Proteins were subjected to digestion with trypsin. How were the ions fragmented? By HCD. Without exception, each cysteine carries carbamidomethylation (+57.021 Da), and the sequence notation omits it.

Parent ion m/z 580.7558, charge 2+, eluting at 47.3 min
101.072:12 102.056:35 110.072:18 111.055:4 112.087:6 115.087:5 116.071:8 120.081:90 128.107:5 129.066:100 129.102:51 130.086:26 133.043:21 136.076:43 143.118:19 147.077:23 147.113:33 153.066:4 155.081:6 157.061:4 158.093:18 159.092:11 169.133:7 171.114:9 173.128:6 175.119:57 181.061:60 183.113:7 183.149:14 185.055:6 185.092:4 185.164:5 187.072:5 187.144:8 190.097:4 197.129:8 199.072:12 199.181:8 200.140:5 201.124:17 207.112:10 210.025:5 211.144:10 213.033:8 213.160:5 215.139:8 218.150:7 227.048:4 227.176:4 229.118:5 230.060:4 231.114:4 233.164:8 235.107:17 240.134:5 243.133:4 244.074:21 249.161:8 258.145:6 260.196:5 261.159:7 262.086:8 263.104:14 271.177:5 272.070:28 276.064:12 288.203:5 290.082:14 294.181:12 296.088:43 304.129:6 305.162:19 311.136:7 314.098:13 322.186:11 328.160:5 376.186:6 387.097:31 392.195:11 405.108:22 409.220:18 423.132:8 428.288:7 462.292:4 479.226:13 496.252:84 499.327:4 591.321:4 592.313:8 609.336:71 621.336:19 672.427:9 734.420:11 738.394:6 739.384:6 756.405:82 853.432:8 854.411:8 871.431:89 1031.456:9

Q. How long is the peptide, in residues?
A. Length: 9 residues.

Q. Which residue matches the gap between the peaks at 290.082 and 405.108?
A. The gap equals 115.026 and corresponds to aspartate (D), which has a residue mass of 115.027.

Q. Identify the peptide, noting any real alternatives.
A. (ac)-SCDFLSSFR
Match probability: 99%
Also possible: n/a

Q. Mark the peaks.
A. 102.056 [a(1)]; 112.087 [immonium R-NH3]; 120.081 [immonium F]; 133.043 [immonium C(cam)]; 158.093 [y(1)-NH3]; 173.128 [internal-LS-CO]; 175.119 [y(1)]; 183.113 [internal-LS-H2O]; 201.124 [internal-LS]; 207.112 [internal-SF-CO]; 233.164 [internal-FL-CO]; 235.107 [internal-SF]; 261.159 [internal-FL]; 262.086 [a(2)]; 263.104 [internal-DF]; 272.070 [b(2)-H2O]; 276.064 [internal-CD]; 290.082 [b(2)]; 305.162 [y(2)-NH3]; 322.186 [y(2)]; 376.186 [internal-DFL]; 387.097 [b(3)-H2O]; 392.195 [y(3)-NH3]; 405.108 [b(3)]; 409.220 [y(3)]; 423.132 [internal-CDF]; 479.226 [y(4)-NH3]; 496.252 [y(4)]; 591.321 [y(5)-H2O]; 592.313 [y(5)-NH3]; 609.336 [y(5)]; 738.394 [y(6)-H2O]; 739.384 [y(6)-NH3]; 756.405 [y(6)]; 854.411 [y(7)-NH3]; 871.431 [y(7)]; 1031.456 [y(8)]

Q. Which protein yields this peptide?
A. Serpin B6 (SERPINB6, P35237), residues 99 to 107.